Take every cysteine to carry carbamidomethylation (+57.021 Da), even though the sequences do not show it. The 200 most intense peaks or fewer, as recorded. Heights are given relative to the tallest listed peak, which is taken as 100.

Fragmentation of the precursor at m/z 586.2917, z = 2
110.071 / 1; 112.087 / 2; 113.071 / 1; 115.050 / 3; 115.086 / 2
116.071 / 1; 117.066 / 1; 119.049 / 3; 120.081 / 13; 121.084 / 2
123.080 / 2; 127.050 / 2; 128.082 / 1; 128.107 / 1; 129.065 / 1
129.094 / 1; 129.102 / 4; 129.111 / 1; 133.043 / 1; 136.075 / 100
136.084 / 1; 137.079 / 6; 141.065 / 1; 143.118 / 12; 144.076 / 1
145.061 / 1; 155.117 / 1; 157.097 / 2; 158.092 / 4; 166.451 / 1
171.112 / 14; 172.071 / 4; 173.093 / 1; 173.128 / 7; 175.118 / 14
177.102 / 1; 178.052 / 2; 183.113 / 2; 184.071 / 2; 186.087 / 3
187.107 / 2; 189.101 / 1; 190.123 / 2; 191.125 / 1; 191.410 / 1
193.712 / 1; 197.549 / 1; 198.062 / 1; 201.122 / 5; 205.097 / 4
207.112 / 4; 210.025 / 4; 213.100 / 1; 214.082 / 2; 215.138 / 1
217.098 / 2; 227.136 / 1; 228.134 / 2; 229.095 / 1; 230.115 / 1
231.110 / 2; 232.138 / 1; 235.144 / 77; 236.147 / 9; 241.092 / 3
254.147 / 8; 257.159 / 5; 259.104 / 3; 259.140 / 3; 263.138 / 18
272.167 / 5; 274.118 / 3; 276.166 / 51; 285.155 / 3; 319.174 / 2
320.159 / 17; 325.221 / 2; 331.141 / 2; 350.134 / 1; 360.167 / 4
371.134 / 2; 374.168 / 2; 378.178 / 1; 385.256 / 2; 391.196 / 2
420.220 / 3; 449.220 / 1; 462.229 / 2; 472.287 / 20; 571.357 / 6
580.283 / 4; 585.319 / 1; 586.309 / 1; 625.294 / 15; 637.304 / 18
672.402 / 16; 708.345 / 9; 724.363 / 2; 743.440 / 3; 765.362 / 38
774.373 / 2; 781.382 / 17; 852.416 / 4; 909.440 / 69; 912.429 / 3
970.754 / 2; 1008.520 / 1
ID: YVGAGVYADTR [confident]
Modified residues: none
Chemical formula: C52H78N14O17
Bond coverage: 9 of 10
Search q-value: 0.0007
Measured neutral mass: 1170.569 Da
Ions assigned: 112.087 = imm(R-NH3), 129.065 = int. GA, 129.102 = int. VG-CO, 136.075 = imm(Y), 137.079 = imm(Y) M+1, 157.097 = int. VG, 158.092 = y1-NH3, 175.118 = y1, 186.087 = int. GAG, 228.134 = int. VGA, 235.144 = a2, 236.147 = a2 M+1, 259.140 = y2-NH3, 263.138 = b2, 276.166 = y2, 285.155 = int. VGAG, 320.159 = b3, 350.134 = int. YAD, 374.168 = y3-NH3, 391.196 = b4, 462.229 = y4, 625.294 = y5, 724.363 = y6, 781.382 = b8, 852.416 = y8, 909.440 = y9

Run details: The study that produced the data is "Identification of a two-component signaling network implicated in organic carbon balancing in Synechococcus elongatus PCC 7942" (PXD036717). Species: Synechococcus elongatus PCC 7942 = FACHB-805. Recorded for this sample: strain: PCC 7942; material: cells; genotype: sucrose export strain (CscB-SPS); extract: streptavidin-enriched biotinylated proteins; comparison: ManS-APEX2 bait versus parent strain without fusion. For digestion, trypsin was used. These spectra were measured on Q Exactive. The software merged each recognised isotope cluster into one peak at charge 1.